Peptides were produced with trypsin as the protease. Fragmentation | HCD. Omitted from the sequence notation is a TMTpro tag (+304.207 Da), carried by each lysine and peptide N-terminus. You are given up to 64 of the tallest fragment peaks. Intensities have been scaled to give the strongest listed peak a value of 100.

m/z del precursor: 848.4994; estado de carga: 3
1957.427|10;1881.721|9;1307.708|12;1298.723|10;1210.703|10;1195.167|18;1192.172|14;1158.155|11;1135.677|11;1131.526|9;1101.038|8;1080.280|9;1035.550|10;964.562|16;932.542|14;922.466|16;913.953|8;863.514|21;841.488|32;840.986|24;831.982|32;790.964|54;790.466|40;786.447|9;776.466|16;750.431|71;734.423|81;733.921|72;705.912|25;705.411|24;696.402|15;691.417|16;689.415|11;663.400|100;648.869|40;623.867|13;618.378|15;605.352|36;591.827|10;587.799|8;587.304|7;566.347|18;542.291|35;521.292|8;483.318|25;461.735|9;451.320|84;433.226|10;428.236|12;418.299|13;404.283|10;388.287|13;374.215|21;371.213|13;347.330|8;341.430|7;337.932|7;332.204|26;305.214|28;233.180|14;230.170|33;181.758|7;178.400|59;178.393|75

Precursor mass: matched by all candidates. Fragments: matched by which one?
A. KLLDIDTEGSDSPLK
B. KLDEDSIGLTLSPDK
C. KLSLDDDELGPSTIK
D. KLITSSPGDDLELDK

Answer: B
b and y ions matched in the spectrum: 3 for A, 14 for B, 1 for C and 2 for D.

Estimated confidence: confident, 99%
Annotated peaks: 451.320: y1 | 566.347: y2 | 663.400: y3 | 332.204: y3(2+) | 750.431: y4 | 863.514: y5 | 964.562: y6 | 483.318: b3(2+) | 605.352: b5(2+) | 648.869: b6(2+) | 705.411: b7(2+) | 733.921: b8(2+) | 790.466: b9(2+) | 840.986: b10(2+) | 696.402: b7-H2O(2+) | 831.982: b10-H2O(2+) | 305.214: whole tag | 705.912: b7(2+)+i | 734.423: b8(2+)+i | 790.964: b9(2+)+i | 841.488: b10(2+)+i